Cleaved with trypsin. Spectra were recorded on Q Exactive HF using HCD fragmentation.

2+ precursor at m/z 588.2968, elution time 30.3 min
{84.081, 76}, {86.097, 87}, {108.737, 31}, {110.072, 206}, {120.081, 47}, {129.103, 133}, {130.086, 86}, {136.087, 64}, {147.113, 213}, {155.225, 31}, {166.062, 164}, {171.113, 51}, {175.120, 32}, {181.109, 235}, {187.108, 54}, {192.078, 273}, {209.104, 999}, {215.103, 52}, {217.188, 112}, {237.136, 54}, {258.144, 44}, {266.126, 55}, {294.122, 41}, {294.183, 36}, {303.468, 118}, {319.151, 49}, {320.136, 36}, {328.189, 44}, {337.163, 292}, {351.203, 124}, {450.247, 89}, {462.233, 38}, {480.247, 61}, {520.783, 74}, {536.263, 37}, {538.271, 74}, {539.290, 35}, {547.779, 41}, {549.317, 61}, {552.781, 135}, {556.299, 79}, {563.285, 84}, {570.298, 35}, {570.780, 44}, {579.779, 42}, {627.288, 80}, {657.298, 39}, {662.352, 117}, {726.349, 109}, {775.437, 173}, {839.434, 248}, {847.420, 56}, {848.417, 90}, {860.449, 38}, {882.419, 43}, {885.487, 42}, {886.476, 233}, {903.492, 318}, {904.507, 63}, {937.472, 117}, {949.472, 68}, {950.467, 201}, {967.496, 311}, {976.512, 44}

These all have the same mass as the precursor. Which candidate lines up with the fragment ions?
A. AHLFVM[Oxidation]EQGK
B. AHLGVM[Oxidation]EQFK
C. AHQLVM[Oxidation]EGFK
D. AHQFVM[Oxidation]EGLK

Chosen: C (AHQLVM[Oxidation]EGFK). Matches among the b and y ions: 4 for A, 6 for B, 14 for C and 6 for D.

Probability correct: 99%
What each peak is: y1 +K = 147.113; y2 +F = 294.183; y3 +G = 351.203; y4 +E = 480.247; y5 +M[Oxidation] = 627.288; y6 +V = 726.349; y7 +L = 839.434; y8 +Q = 967.496; y9^2+ +H = 552.781; b2 +AH = 209.104; b3 +Q = 337.163; b4 +L = 450.247; b5 +V = 549.317; b8 +M[Oxidation]EG = 882.419; y1-H2O = 129.103; y1-NH3 = 130.086; y4-H2O = 462.233; y5-CH4SO = 563.285; y6-CH4SO = 662.352; y7-CH4SO = 775.437; y8-CH4SO = 903.492; y8-NH3 = 950.467; y9-CH4SO^2+ = 520.783; b3-H2O = 319.151; b3-NH3 = 320.136; a2 = 181.109; parent-CH4SO^2+ = 556.299; HQ internal = 266.126; Imm-K-NH3 = 84.081; Imm-L/I = 86.097; Imm-H = 110.072; Imm-F = 120.081